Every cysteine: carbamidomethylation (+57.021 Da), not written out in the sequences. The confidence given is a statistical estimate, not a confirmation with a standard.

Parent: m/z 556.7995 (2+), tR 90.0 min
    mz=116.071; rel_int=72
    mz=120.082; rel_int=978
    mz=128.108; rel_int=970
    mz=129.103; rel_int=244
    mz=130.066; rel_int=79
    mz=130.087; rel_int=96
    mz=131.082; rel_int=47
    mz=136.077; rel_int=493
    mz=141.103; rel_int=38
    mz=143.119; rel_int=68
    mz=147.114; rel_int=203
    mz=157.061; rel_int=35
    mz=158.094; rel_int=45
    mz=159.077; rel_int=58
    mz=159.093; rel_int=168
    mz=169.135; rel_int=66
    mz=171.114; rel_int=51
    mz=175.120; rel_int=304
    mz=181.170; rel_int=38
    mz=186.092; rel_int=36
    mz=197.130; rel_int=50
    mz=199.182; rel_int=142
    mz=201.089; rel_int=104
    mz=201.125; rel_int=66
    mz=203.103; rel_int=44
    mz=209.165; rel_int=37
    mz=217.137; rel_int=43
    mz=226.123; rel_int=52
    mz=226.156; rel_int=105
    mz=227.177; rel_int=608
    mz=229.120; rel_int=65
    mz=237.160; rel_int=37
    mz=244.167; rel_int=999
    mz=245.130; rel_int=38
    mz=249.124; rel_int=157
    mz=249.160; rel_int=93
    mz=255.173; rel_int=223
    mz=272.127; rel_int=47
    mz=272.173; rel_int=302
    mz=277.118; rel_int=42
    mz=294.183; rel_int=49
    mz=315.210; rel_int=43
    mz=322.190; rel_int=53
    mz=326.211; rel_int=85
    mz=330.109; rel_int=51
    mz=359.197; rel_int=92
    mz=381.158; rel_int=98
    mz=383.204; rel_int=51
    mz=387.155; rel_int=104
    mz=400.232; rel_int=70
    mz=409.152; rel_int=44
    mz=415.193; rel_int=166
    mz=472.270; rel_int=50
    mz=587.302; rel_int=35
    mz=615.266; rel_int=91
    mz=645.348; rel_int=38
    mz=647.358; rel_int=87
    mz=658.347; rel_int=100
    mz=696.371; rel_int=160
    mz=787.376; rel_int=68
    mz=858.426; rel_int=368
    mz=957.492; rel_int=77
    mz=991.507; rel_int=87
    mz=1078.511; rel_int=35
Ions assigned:
y1 +K	147.11
y2 +P	244.17
y3 +D	359.20
y4 +I	472.27
y5 +D	587.30
y6 +A	658.35
y7 +E	787.38
y8 +A	858.43
y9 +V	957.49
b2 +(ac)-IV	255.17
b3 +A	326.21
y1-H2O	129.10
y1-NH3	130.09
y2-H2O	226.16
b2-H2O	237.16
a1	128.11
a2	227.18
internal-VA-CO	143.12
internal-VA	171.11
internal-AE	201.09
internal-DI-CO	201.13
internal-DI	229.12
internal-AEA	272.13
internal-AEAD	387.16
Candidate peptides:
  (ac)-IVAEADIDPK, 85%
Calculated mass: 1111.5761 Da
Bonds covered: 9 of 9
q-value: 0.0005
Neutral mass: 1111.584 Da
Stretches of unproven order: none

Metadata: Material from Bombyx mori was analysed. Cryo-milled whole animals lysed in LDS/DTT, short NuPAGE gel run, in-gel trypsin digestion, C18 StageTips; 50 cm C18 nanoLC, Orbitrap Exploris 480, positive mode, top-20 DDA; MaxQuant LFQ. Sample conditions: material: whole animal; time: egg, freshly laid (white); stage: egg. Digested with trypsin. Precursors were fragmented using HCD; instrument: Orbitrap Exploris 480.